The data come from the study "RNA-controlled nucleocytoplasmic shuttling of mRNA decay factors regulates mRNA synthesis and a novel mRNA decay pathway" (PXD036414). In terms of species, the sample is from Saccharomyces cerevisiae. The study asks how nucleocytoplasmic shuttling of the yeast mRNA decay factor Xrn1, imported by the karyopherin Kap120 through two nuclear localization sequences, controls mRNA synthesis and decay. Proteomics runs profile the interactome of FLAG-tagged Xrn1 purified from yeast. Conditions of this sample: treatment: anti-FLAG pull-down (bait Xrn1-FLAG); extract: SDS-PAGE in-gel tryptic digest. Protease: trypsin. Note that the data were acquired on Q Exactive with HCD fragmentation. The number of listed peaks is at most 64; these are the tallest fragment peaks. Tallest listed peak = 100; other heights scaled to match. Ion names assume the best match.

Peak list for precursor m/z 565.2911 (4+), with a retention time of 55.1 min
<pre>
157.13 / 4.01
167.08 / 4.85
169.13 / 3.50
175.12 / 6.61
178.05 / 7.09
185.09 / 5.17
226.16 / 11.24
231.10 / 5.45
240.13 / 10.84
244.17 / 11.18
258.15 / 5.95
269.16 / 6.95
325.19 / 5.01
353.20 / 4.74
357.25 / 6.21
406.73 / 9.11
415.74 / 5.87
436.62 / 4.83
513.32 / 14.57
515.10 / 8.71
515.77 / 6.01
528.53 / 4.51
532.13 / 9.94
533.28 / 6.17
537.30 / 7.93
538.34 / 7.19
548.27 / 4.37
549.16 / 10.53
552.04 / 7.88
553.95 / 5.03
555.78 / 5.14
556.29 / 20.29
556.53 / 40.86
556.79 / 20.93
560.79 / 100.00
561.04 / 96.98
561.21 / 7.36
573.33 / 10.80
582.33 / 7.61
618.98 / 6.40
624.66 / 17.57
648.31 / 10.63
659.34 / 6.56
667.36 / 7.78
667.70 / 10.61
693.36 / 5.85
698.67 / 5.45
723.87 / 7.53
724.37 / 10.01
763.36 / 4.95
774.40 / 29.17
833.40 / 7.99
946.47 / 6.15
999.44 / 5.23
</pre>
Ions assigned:
b3-H2O^2+	185.09
y2-H2O	226.16
a2	231.10
internal EK-H2O	240.13
y2	244.17
internal EK	258.15
internal PVQ	325.19
y3	357.25
y7-H2O^2+	406.73
y7^2+	415.74
parent-H2O^4+	560.79
parent-NH3^4+	561.04
y5	573.33
y16^3+	624.66
y11^2+	659.34
y17^3+	667.36
y17^3+ isotope	667.70
b6-H2O	693.36
y12^2+	723.87
y12^2+ isotope	724.37
y13^2+	774.40
Best hit: EEKPVQTEEKTEEKSELPK (0.99)
Mods: none
Chemical formula: C96H160N24O38
Theoretical neutral mass: 2257.1325 Da
Share of listed intensity explained: 57%
Protein's organism: Saccharomyces cerevisiae
Observed mass: 2257.135 Da
Stretches of unproven order: P4-Q6, E9-E12, E13-K14, S15-E16, P18-K19